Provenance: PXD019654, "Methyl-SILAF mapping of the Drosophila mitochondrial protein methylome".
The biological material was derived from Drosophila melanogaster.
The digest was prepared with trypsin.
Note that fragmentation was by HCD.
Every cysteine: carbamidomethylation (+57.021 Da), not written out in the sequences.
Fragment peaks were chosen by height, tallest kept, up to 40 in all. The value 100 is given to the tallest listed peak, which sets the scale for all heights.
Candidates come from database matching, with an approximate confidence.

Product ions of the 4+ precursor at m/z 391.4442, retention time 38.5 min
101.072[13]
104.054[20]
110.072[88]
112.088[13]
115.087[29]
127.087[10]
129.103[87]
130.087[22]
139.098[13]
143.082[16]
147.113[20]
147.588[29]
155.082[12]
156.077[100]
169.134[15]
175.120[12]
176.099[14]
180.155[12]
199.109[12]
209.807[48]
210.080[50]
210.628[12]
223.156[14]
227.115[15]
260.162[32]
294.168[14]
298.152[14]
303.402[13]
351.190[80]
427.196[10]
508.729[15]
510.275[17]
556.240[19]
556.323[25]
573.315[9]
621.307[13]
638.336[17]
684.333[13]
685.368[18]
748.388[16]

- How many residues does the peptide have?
  A total of 15 residues.

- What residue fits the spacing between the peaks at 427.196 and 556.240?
  Difference 129.044, in line with glutamate (E) (residue mass 129.043).

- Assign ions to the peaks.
  y1 +H (156.077); y2 +A (227.115); y3 +A (298.152); y4 +E (427.196); y5 +E (556.240); y6 +K (684.333); y10 2+ (508.729); b2 +RH (294.168); b2 2+ (147.588); b3 +G (351.190); b3 2+ (176.099); b8 (748.388); AA-CO internal (115.087); GP-CO internal (127.087); AA internal (143.082); GP internal (155.082); M immonium (104.054); H immonium (110.072); R-NH3 immonium (112.088)

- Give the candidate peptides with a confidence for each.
  - RHGPVGSGMKEEAAH (prob. 0.99)

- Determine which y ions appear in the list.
  y1, y2, y3, y4, y5, y6 and y10.